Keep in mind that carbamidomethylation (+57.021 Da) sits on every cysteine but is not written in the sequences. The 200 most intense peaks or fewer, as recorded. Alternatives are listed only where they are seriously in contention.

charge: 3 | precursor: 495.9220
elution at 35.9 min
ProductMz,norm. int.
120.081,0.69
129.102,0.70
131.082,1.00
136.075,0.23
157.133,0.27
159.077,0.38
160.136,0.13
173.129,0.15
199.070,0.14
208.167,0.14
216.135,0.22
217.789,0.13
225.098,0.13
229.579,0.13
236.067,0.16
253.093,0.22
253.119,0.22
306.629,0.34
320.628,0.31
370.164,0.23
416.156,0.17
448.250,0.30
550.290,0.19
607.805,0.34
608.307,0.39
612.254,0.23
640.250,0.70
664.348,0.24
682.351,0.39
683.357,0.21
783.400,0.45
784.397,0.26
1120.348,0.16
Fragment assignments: 448.250 -> y4 | 682.351 -> y6 +YA | 783.400 -> y7 +T | 550.290 -> y10^2+ +TSK | 607.805 -> y11^2+ +D | 664.348 -> y12^2+ +I | 159.077 -> b2 +SA | 131.082 -> a2 | 136.075 -> imm. Y | 608.307 -> y11^2+ 13C | 683.357 -> y6 13C | 784.397 -> y7 13C
First choice: SAIDTSKTYATTAR 0.90
Modified residues: none; Monoisotopic mass: 1484.7471 Da; Precursor error: -2.0 ppm; Bond coverage: 6 of 13; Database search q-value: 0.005; Neutral mass: 1484.744 Da; Peptide ends: one end was not made by the enzyme

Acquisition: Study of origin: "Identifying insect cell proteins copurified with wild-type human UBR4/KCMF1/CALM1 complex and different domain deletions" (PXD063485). The sample was taken from Trichoplusia ni. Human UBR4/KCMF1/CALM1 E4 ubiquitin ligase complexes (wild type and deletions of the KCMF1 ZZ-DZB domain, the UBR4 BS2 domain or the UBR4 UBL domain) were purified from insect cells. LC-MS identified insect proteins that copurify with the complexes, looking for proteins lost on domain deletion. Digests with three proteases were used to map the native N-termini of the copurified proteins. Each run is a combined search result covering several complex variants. The proteins underwent Asp-N digestion. Note that the data were acquired on Orbitrap Exploris 480 with HCD fragmentation.